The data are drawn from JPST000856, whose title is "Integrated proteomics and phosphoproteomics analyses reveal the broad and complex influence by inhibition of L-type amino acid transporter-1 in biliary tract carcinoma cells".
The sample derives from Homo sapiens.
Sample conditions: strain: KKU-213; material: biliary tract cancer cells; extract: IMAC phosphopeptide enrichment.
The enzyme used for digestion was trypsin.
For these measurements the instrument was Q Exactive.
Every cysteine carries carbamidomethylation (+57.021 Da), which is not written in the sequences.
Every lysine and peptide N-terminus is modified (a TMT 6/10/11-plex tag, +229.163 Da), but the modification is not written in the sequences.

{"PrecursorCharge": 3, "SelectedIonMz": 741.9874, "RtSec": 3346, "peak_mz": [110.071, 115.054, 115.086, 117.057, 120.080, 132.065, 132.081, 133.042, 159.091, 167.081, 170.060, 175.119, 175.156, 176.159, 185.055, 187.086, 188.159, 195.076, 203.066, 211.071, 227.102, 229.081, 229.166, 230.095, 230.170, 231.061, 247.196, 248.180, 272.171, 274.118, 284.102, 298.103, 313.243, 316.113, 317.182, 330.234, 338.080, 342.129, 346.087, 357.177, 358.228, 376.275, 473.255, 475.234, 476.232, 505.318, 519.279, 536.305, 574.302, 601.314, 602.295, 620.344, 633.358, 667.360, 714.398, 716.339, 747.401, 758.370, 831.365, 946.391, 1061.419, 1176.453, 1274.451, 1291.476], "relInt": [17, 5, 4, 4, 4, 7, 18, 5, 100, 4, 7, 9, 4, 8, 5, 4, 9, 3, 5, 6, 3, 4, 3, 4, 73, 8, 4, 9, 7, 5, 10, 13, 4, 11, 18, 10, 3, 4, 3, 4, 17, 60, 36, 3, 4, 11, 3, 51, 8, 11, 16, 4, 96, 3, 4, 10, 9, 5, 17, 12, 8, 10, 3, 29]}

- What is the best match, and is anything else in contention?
  QDENDDDDDWNPCK (99%)

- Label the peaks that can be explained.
  133.042 [Imm-C(cam)] | 159.091 [Imm-W] | 203.066 [DD-CO internal] | 230.170 [intact tag] | 231.061 [DD internal] | 317.182 [y3++] | 330.234 [a1+] | 346.087 [DDD internal] | 358.228 [b1+] | 376.275 [y1+] | 473.255 [b2+] | 519.279 [y2-NH3+] | 536.305 [y2+] | 574.302 [a3+] | 602.295 [b3+] | 633.358 [y3+] | 716.339 [b4+] | 747.401 [y4+] | 831.365 [b5+] | 946.391 [b6+] | 1061.419 [b7+] | 1176.453 [b8+] | 1274.451 [b9-NH3+] | 1291.476 [b9+]

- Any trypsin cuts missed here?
  There are none.

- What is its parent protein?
  Importin subunit beta-1 (KPNB1, Q14974), residues 333 to 346.